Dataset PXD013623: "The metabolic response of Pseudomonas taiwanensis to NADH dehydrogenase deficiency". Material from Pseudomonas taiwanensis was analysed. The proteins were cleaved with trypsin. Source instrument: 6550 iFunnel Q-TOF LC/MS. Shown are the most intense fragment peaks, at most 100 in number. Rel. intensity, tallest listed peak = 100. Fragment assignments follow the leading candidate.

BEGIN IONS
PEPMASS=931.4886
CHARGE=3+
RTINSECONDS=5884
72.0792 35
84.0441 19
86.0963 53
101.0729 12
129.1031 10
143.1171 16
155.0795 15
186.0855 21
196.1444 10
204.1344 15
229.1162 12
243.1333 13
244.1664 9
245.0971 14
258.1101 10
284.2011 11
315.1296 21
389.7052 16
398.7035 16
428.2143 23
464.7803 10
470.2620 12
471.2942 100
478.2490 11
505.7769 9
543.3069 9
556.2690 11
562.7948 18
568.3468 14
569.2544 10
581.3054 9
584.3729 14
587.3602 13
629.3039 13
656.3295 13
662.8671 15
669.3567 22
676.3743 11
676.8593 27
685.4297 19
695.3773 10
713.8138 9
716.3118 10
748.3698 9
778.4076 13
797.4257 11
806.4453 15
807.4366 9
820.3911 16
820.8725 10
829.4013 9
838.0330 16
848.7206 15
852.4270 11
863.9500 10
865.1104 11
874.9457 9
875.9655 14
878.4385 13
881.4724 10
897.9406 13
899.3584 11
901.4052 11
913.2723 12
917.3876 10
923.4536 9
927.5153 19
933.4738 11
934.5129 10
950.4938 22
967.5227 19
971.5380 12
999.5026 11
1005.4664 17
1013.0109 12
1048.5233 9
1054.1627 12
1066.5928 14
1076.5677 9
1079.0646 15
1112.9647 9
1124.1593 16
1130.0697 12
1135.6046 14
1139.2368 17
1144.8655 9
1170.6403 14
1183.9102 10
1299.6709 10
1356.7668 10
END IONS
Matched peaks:
y2 +GK 204.1344
y5 +PGI 471.2942
y6 +L 584.3729
y7 +T 685.4297
y12 1170.6403
y13 +E 1299.6709
y17^2 863.9500
b2 +NA 186.0855
b4 +LE 428.2143
b5 +Q 556.2690
b6 +L 669.3567
b9 +GQI 967.5227
b10 +V 1066.5928
y1-H2O 129.1031
b9-NH3 950.4938
int(GAE) 258.1101
int(ADQ) 315.1296
V immonium 72.0792
E-H2O immonium 84.0441
L/I immonium 86.0963
Assignment: NALEQLGQIVADQLEN(+0.98)GAEITLPGIGK
Confidence in the match: 85%
Also possible: other (15%)
Chemical formula: C121H202N32O43 | Precursor error: -5.9 ppm | Backbone bonds with an ion: 12 of 26 | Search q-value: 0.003 | Precursor neutral mass: 2791.444 Da | Residues whose order the peaks leave open: N1-A2, L3-E4, G7-I9, A11-L14, N16-I20, P23-I25, G26-K27